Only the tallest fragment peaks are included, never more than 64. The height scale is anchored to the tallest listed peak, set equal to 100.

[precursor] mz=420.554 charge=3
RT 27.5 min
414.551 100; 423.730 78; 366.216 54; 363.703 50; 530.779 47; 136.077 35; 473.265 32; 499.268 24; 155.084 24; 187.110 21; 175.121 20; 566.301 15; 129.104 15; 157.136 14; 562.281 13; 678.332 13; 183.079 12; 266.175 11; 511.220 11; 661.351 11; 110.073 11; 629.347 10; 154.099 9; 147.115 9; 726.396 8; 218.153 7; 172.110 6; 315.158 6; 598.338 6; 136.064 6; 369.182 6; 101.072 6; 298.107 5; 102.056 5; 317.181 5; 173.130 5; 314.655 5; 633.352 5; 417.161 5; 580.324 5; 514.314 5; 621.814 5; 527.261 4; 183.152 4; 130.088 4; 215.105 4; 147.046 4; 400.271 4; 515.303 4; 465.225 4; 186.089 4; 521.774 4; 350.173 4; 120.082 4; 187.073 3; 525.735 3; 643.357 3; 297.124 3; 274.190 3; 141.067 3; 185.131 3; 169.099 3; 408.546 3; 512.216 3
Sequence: QADVDAEVTRR
Confidence: firm
Mods: none | Molecular formula: C50H86N18O20 | Calculated mass: 1258.6266 Da | Intensity explained: 55% | Cleavages seen: 7 of 10 | Stretches of unproven order: A6-E7, V8-R10
Annotation: a_1 at 101.072; imm. E at 102.056; a_2 at 172.110; y_1 at 175.121; b_2-NH3 at 183.079; internal AD at 187.073; internal DV-CO at 187.110; internal DV at 215.105; y_4²⁺ at 266.175; b_3-H2O at 297.124; b_3-NH3 at 298.107; y_6²⁺ at 366.216; p-H2O³⁺ at 414.551; y_7²⁺ at 423.730; y_8²⁺ at 473.265; b_5-H2O at 511.220; y_4-NH3 at 514.314; y_9-H2O²⁺ at 521.774; y_9²⁺ at 530.779; y_10²⁺ at 566.301; y_5-NH3 at 643.357

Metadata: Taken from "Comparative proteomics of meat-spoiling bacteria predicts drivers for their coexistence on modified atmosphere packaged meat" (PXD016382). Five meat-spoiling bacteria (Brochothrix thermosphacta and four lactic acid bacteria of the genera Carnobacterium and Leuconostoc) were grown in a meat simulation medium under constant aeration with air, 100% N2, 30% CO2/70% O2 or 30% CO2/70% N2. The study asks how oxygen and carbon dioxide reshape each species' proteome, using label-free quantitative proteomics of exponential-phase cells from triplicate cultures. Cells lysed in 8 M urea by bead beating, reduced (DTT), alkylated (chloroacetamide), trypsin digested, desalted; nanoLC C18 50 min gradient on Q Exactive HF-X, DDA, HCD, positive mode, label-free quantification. Experimental condition: material: bacterial cells; medium: meat simulation medium; time: exponential growth phase. Digestion protease: trypsin. Tandem mass spectra were obtained on Q Exactive HF-X by means of HCD fragmentation.